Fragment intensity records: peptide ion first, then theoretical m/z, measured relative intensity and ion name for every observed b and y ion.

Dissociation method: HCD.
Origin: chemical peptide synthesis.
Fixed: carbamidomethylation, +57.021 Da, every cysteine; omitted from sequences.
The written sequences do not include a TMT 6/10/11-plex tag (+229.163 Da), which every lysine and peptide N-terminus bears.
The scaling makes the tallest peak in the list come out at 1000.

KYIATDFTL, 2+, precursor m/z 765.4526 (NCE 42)
<peaks>
132.10 | 50 "y1"
233.15 | 120 "y2"
467.81 | 200 "b4++"
518.33 | 100 "b5++"
575.85 | 1000 "b6++"
587.43 | 160 "b1"
649.38 | 30 "b7++"
750.49 | 110 "b2"
863.58 | 50 "b3"
934.61 | 40 "b4"
1150.69 | 70 "b6"
</peaks>

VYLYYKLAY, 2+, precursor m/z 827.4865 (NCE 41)
<peaks>
182.08 | 40 "y1"
329.24 | 850 "b1"
492.30 | 1000 "b2"
605.39 | 920 "b3"
644.89 | 300 "b6++"
701.43 | 100 "b7++"
723.46 | 290 "y4"
736.95 | 60 "b8++"
768.45 | 680 "b4"
886.52 | 230 "y5"
931.51 | 290 "b5"
1049.59 | 170 "y6"
1162.67 | 90 "y7"
1325.73 | 100 "y8"
</peaks>

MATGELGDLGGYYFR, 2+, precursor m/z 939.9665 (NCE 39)
<peaks>
175.12 | 520 "y1"
322.19 | 110 "y2"
361.21 | 760 "b1"
432.25 | 490 "b2"
485.25 | 80 "y3"
533.30 | 220 "b3"
590.32 | 150 "b4"
648.31 | 60 "y4"
705.34 | 60 "y5"
719.36 | 470 "b5"
762.36 | 120 "y6"
832.44 | 120 "b6"
875.44 | 1000 "y7"
889.47 | 60 "b7"
990.47 | 40 "y8"
1004.49 | 450 "b8"
1047.49 | 90 "y9"
1117.58 | 50 "b9"
1160.57 | 140 "y10"
1174.60 | 40 "b10"
1231.62 | 130 "b11"
1289.62 | 40 "y11"
1346.64 | 90 "y12"
1394.68 | 40 "b12"
1447.69 | 90 "y13"
1518.72 | 110 "y14"
</peaks>

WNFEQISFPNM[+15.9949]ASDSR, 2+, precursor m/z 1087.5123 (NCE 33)
<peaks>
175.12 | 100 "y1"
262.15 | 1000 "y2"
377.18 | 30 "y3"
416.25 | 260 "b1"
447.19 | 30 "y8++"
464.21 | 50 "y4"
530.29 | 210 "b2"
535.25 | 70 "y5"
677.36 | 140 "b3"
806.40 | 240 "b4"
893.38 | 110 "y8"
934.46 | 280 "b5"
1040.45 | 30 "y9"
1047.55 | 410 "b6"
1127.48 | 60 "y10"
1134.58 | 150 "b7"
1240.56 | 20 "y11"
1281.65 | 120 "b8"
1368.62 | 20 "y12"
1492.74 | 10 "b10"
</peaks>

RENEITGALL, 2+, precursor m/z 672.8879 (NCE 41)
<peaks>
132.10 | 70 "y1"
245.19 | 120 "y2"
386.27 | 50 "b1"
436.25 | 130 "b5++"
486.77 | 220 "b6++"
515.28 | 1000 "b7++"
550.80 | 360 "b8++"
607.34 | 20 "b9++"
629.36 | 50 "b3"
758.40 | 270 "b4"
871.48 | 80 "b5"
972.53 | 40 "b6"
1029.55 | 430 "b7"
1100.59 | 280 "b8"
1213.67 | 20 "b9"
</peaks>

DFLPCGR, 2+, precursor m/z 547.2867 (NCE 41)
<peaks>
175.12 | 270 "y1"
232.14 | 130 "y2"
345.20 | 650 "b1"
392.17 | 40 "y3"
489.22 | 440 "y4"
492.27 | 990 "b2"
602.31 | 130 "y5"
605.35 | 1000 "b3"
702.40 | 10 "b4"
749.38 | 870 "y6"
862.43 | 50 "b5"
</peaks>

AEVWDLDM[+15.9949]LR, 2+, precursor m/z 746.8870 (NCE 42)
<peaks>
175.12 | 792 "y1"
288.20 | 256 "y2"
301.21 | 427 "b1"
430.25 | 1000 "b2"
435.24 | 73 "y3"
529.32 | 500 "b3"
663.35 | 24 "y5"
715.40 | 317 "b4"
830.42 | 512 "b5"
943.51 | 49 "b6"
1058.54 | 195 "b7"
</peaks>

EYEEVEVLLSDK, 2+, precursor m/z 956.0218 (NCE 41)
<peaks>
359.21 | 720 "b1"
376.28 | 1000 "y1"
491.30 | 170 "y2"
522.28 | 280 "b2"
578.33 | 410 "y3"
651.32 | 550 "b3"
691.42 | 280 "y4"
780.36 | 860 "b4"
804.50 | 250 "y5"
879.43 | 440 "b5"
903.57 | 120 "y6"
1008.47 | 900 "b6"
1032.61 | 100 "y7"
1107.54 | 420 "b7"
1131.68 | 60 "y8"
1220.62 | 190 "b8"
1260.72 | 40 "y9"
1333.71 | 30 "b9"
1389.77 | 10 "y10"
1535.77 | 30 "b11"
1552.83 | 30 "y11"
</peaks>

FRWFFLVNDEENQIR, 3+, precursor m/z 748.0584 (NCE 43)
<peaks>
175.12 | 1000 "y1"
267.17 | 440 "b2++"
288.20 | 180 "y2"
360.21 | 150 "b3++"
377.24 | 150 "b1"
416.26 | 140 "y3"
433.75 | 340 "b4++"
507.28 | 670 "b5++"
530.30 | 470 "y4"
533.34 | 210 "b2"
563.82 | 520 "b6++"
613.36 | 200 "b7++"
659.35 | 320 "y5"
670.38 | 140 "b8++"
727.89 | 470 "b9++"
788.39 | 570 "y6"
792.41 | 140 "b10++"
856.94 | 90 "b11++"
866.49 | 140 "b4"
903.42 | 200 "y7"
1013.56 | 210 "b5"
1017.46 | 320 "y8"
1116.53 | 190 "y9"
1126.64 | 90 "b6"
1229.61 | 60 "y10"
1376.68 | 30 "y11"
1523.75 | 20 "y12"
</peaks>

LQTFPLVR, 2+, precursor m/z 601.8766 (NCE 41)
<peaks>
175.12 | 1000 "y1"
274.19 | 90 "y2"
316.20 | 10 "y5++"
343.25 | 370 "b1"
387.27 | 20 "y3"
471.31 | 390 "b2"
484.32 | 270 "y4"
572.36 | 740 "b3"
631.39 | 140 "y5"
719.43 | 850 "b4"
732.44 | 160 "y6"
816.48 | 100 "b5"
860.50 | 270 "y7"
929.57 | 210 "b6"
</peaks>

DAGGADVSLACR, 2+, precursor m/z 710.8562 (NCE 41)
<peaks>
175.12 | 420 "y1"
335.15 | 70 "y2"
345.20 | 510 "b1"
406.19 | 90 "y3"
416.23 | 130 "b2"
473.26 | 90 "b3"
519.27 | 50 "y4"
530.28 | 160 "b4"
601.31 | 200 "b5"
606.30 | 110 "y5"
705.37 | 680 "y6"
716.34 | 1000 "b6"
815.41 | 210 "b7"
820.40 | 50 "y7"
891.44 | 30 "y8"
902.44 | 320 "b8"
948.46 | 40 "y9"
1005.48 | 110 "y10"
1015.53 | 60 "b9"
1076.52 | 420 "y11"
1086.56 | 40 "b10"
</peaks>